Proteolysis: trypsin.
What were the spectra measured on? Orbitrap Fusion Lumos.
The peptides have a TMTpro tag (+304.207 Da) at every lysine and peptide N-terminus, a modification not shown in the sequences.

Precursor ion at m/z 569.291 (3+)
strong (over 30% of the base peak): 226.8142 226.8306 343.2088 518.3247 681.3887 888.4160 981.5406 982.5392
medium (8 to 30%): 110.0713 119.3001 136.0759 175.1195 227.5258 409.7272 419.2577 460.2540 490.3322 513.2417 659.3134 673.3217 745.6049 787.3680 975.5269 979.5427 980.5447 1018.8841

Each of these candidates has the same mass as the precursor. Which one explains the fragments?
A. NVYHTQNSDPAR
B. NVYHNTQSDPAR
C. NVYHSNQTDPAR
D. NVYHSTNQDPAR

A, NVYHTQNSDPAR.

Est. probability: 0.99
Matched peaks: y3 (343.2088), b2 (518.3247), b3 (681.3887), y8 (888.4160), y1 (175.1195), y6 (659.3134), b1 (419.2577), b9-H2O++ (673.3217), H immonium (110.0713), b4++ (409.7272), y7 (787.3680), a2 (490.3322), b5++ (460.2540), Y immonium (136.0759), y9++ (513.2417)